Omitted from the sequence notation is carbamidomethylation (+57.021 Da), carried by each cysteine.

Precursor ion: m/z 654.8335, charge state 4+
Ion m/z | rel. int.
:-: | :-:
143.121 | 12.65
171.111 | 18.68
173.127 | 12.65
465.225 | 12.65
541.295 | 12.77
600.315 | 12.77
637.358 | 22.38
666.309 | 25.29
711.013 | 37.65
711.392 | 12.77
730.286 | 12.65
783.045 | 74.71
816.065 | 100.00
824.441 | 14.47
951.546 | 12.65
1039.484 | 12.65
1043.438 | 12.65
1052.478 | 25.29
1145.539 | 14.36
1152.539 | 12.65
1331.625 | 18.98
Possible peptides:
1. GIVTDPVRGNLYWTDWNRDNPK	highly likely
Modifications: none
Calculated monoisotopic mass: 2615.2881 Da
Precursor mass error: +6.4 ppm
Backbone bonds with an ion: 6 of 21
Protein: Nidogen-1 (Nid1, P10493)
Taxon: Mus musculus
Observed mass: 2615.305 Da
Residues the ladder does not order: G1-I2, T4-D5, P6-Y12, T14-D15, W16-K22
Interpreted peaks: y7²⁺ (465.23), y9 (1145.54), y10 (1331.63), y10²⁺ (666.31), y17³⁺ (711.01), y19³⁺ (783.05), y20³⁺ (816.07), b2 (171.11), a2 (143.12)

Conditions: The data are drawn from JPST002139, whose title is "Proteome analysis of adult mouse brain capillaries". Material from Mus musculus was analysed. Conditions of this sample: time: adult. Digested with trypsin. These spectra were measured on TripleTOF 5600.